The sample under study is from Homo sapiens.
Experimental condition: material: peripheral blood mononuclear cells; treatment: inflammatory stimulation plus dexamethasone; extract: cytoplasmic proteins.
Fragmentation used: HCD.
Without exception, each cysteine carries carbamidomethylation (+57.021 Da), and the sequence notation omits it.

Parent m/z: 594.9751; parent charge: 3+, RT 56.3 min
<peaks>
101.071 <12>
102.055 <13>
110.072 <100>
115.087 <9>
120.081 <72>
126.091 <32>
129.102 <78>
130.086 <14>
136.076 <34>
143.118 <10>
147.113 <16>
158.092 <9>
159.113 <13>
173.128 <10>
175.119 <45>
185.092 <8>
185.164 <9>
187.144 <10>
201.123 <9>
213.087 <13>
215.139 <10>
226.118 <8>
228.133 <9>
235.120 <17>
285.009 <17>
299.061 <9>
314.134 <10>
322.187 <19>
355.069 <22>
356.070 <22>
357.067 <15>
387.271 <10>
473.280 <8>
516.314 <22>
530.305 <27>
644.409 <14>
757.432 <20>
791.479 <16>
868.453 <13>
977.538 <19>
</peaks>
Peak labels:
  175.119 y1
  387.271 y3
  516.314 y4
  644.409 y5
  791.479 y6
  977.538 y8
  235.120 b2
  158.092 y1-NH3
  314.134 internal-PDT
  101.071 Imm-Q
  102.055 Imm-E
  110.072 Imm-H
  120.081 Imm-F
First choice: HPDTLNQGEFKELVR
P(correct): 0.99
Modifications: none | Chemical formula: C78H123N23O25 | Theoretical neutral mass: 1781.9060 Da | Error: -1.4 ppm | Matched intensity: 44% | Bond coverage: 7 of 14 | Organism: Homo sapiens